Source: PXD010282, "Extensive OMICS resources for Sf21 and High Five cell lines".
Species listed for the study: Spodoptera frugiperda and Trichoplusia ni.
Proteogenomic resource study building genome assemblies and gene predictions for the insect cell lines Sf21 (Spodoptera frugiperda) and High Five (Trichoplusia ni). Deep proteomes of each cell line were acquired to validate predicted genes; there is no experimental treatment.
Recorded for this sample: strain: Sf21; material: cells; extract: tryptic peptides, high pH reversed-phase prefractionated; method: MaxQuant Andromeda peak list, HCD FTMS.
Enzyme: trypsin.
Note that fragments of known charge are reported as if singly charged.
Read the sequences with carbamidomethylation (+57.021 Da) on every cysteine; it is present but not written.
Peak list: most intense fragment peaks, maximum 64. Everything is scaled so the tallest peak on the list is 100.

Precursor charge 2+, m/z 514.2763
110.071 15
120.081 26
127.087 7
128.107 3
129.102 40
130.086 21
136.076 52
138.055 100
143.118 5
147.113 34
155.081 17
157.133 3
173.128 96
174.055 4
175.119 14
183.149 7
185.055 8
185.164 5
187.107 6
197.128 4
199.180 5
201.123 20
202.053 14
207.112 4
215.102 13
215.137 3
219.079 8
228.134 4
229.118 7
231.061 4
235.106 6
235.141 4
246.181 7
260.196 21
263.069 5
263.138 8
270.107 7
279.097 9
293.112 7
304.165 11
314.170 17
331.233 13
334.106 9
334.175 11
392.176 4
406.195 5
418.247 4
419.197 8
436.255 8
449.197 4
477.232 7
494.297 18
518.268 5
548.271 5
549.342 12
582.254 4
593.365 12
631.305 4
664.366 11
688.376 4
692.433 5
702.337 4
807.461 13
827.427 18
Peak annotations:
147.113,y1+ +K
246.181,y2+ +V
436.255,y3+ +W[+3.9949]
549.342,y4+ +I
664.366,y5+ +D
827.427,y6+ +Y
201.123,b2+ +SL
129.102,y1-H2O+
130.086,y1-NH3+
418.247,y3-H2O+
173.128,a2+
582.254,internal YDIW[+3.9949]
136.076,Imm-Y
Leading candidate: SLYDIW[+3.9949]VK (prob. 90%)
Mods: oxidation to kynurenine on W6 | Chemical formula: C49H74N10O14 | Calculated mass: 1026.5386 Da | Cleavages seen: 6 of 7 | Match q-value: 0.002 | Neutral mass: 1026.538 Da | Residues the ladder does not order: S1-L2